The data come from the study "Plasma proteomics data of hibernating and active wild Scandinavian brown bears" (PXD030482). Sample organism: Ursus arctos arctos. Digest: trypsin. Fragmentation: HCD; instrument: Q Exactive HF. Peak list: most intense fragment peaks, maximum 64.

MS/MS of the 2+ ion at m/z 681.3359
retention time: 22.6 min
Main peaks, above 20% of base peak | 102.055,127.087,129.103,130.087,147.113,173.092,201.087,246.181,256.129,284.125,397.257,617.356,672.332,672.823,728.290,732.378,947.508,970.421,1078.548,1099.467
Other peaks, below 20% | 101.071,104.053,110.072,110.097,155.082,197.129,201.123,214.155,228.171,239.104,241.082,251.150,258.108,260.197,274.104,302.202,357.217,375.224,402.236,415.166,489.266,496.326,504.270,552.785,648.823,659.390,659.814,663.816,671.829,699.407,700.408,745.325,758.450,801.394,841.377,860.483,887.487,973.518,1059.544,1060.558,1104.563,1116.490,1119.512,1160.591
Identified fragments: y1 = 147.113 | y2 = 246.181 | y3 = 375.224 | y4 = 504.270 | y5 = 617.356 | y6 = 732.378 | y7 = 860.483 | y8 = 947.508 | y9 = 1078.548 | b1 = 155.082 | b2 = 284.125 | b3 = 415.166 | b6 = 745.325 | b9 = 1116.490 | y1-H2O = 129.103 | y1-NH3 = 130.087 | y2-H2O = 228.171 | y3-H2O = 357.217 | b6-NH3 = 728.290 | b7-NH3 = 841.377 | b8-NH3 = 970.421 | b9-NH3 = 1099.467 | a1 = 127.087 | a2 = 256.129 | prec-H2O^2 = 672.332 | prec-NH3^2 = 672.823 | imm Q = 101.071 | imm E = 102.055 | imm M = 104.053
Likeliest peptide: [Delta:H(2)C(2)]-QEMSKDLEEVK [0.80]
Measured neutral mass: 1360.657 Da